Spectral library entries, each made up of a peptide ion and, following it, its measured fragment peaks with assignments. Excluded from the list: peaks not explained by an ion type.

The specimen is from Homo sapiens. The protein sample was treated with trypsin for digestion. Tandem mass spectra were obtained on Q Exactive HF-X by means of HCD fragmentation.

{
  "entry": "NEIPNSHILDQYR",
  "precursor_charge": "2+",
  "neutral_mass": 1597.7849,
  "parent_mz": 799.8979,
  "productMz": [110.0714, 136.0755, 175.1202, 212.1027, 216.0974, 226.0818, 244.0923, 299.1339, 357.1765, 436.1942, 466.2411, 549.2772, 581.2692, 612.8051, 613.3032, 621.8143, 678.3563, 694.3511, 791.3895, 807.4349, 944.4927, 1031.5260, 1145.5762, 1225.5986, 1242.6198],
  "h": [6, 4, 10, 6, 21, 11, 100, 5, 26, 4, 16, 5, 6, 5, 7, 70, 15, 13, 6, 9, 8, 7, 5, 5, 84],
  "ion": ["imm. H", "imm. Y", "y1", "PN internal", "a2", "b2-H2O", "b2", "PNS internal", "b3", "PNSH internal", "y3", "PNSHI internal", "y4", "y10-H2O++", "y10-NH3++", "y10++", "y11++", "y5", "precursor-NH3++", "y6", "y7", "y8", "y9", "y10-NH3", "y10"]
}
Estimated confidence: firm